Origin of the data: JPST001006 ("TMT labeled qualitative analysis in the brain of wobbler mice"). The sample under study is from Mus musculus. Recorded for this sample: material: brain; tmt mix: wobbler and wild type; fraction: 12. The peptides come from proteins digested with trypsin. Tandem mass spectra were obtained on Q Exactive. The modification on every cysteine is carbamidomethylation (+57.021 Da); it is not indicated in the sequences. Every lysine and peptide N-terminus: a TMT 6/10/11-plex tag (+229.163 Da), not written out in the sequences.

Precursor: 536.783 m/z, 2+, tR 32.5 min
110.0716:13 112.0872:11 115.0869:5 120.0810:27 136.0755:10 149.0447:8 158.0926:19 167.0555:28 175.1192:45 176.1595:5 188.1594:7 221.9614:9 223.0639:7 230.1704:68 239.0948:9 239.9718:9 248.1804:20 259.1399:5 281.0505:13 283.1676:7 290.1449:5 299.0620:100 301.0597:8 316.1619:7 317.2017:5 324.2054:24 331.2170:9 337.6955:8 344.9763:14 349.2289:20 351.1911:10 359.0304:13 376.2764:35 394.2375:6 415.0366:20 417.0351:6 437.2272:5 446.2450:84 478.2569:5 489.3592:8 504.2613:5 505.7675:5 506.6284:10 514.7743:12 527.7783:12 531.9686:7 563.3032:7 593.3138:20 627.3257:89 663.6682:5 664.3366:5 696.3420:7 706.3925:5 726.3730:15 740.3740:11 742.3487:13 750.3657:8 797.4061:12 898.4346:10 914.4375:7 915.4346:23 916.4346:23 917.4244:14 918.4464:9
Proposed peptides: {"TN[+0.9840]FFGTR": "99%"}
Modified residues: deamidation on N2
Calculated monoisotopic mass: 1071.5552 Da
Matched intensity: 42%
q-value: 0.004
Precursor neutral mass: 1071.551 Da
Residues whose order the peaks leave open: none
Fragment matches:
110.0716 13 none
112.0872 11 imm(R-NH3)
115.0869 5 none
120.0810 27 imm(F)
136.0755 10 none
149.0447 8 none
158.0926 19 y1-NH3
167.0555 28 none
175.1192 45 y1
176.1595 5 none
188.1594 7 none
221.9614 9 none
223.0639 7 none
230.1704 68 cleaved tag
239.0948 9 none
239.9718 9 none
248.1804 20 none
259.1399 5 y2-NH3
281.0505 13 none
283.1676 7 none
290.1449 5 none
299.0620 100 none
301.0597 8 none
316.1619 7 y3-NH3
317.2017 5 none
324.2054 24 none
331.2170 9 b1
337.6955 8 none
344.9763 14 none
349.2289 20 none
351.1911 10 none
359.0304 13 none
376.2764 35 none
394.2375 6 none
415.0366 20 none
417.0351 6 none
437.2272 5 none
446.2450 84 b2
478.2569 5 none
489.3592 8 none
504.2613 5 none
505.7675 5 none
506.6284 10 none
514.7743 12 none
527.7783 12 parent-H2O^2
531.9686 7 none
563.3032 7 none
593.3138 20 b3
627.3257 89 y5
663.6682 5 none
664.3366 5 none
696.3420 7 none
706.3925 5 none
726.3730 15 none
740.3740 11 b4
742.3487 13 y6
750.3657 8 none
797.4061 12 b5
898.4346 10 b6
914.4375 7 none
915.4346 23 none
916.4346 23 none
917.4244 14 none
918.4464 9 none